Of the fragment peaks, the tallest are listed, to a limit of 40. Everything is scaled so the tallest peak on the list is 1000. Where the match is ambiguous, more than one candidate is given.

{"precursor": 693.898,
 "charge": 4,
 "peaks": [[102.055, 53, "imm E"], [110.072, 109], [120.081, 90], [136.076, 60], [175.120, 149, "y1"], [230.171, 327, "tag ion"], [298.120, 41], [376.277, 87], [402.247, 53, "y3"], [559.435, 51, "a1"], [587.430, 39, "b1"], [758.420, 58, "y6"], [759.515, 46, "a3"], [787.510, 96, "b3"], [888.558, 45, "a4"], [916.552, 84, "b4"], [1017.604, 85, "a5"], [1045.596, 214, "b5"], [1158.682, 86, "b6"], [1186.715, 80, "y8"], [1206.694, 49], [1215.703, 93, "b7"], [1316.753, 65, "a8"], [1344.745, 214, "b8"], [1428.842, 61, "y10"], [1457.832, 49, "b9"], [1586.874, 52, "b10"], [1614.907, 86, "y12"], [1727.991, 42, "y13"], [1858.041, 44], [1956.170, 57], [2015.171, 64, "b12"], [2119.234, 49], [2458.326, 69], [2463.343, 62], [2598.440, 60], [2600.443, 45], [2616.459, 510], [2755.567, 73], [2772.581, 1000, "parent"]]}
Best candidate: [+229.1629]-K[+229.1629]AEEELGELEAK[+229.1629]LNENLR
Reliability: 0.99
Mods: a TMT 6/10/11-plex tag on the N-terminus, a TMT 6/10/11-plex tag on K1 and a TMT 6/10/11-plex tag on K12 | Elemental formula: C112[13C]12H209N28[15N]3O39 | Theoretical neutral mass: 2771.5638 Da | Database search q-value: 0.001 | Protein: Structural maintenance of chromosomes protein 3 (SMC3, Q9UQE7) | Protein positions: 684-701 | Measured neutral mass: 2771.563 Da

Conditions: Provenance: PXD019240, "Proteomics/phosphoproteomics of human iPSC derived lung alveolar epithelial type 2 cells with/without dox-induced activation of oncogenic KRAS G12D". The sample was prepared from Homo sapiens. Sample conditions: strain: iPSC line with NKX2-1 GFP and SFTPC tdTomato reporters; material: iPSC-derived alveolar epithelial type 2 cells; genotype: doxycycline-inducible KRAS G12D in AAVS1; extract: whole proteome; tmt mix: doxycycline vs vehicle. Digestion was done with trypsin. These spectra were measured on Q Exactive HF-X. Peaks come from MaxQuant's processed lists, in which most multiply charged fragments are given as 1+.